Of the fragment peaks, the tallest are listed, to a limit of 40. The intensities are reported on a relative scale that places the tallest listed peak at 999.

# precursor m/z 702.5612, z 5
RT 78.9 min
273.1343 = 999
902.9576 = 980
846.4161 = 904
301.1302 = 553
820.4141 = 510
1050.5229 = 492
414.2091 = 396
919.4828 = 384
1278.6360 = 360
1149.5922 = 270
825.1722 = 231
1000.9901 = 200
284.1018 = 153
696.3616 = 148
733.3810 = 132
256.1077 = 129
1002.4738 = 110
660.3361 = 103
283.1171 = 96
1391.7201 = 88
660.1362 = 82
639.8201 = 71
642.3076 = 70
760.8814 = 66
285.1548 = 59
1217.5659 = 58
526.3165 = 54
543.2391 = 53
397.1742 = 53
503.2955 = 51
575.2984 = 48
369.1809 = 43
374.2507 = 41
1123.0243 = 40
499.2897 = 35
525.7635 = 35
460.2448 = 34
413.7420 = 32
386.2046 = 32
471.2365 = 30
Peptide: GQVVSGQYRMLAKHGGYVWLETQ(deam)GTVIYNPR, 0.30; GQVVSGQYRMLAKHGGYVWLETQGTVIYN(deam)PR, 0.15
Positional isomers that this scan does not fully resolve.
Annotation (top candidate): {"919.4828": "y8", "460.2448": "y8++", "1149.5922": "y10", "575.2984": "y10++", "1278.6360": "y11", "639.8201": "y11++", "1391.7201": "y12", "696.3616": "y12++", "285.1548": "b3", "369.1809": "y3-NH3", "1050.5229": "b19-H2O++"}

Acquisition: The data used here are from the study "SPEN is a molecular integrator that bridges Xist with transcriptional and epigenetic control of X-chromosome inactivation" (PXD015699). The sample under study is from Mus musculus. The sample: material: nuclear extract; extract: GFP-trap immunoprecipitate. Protein digestion was performed with trypsin. Setup: Q Exactive HF-X, HCD.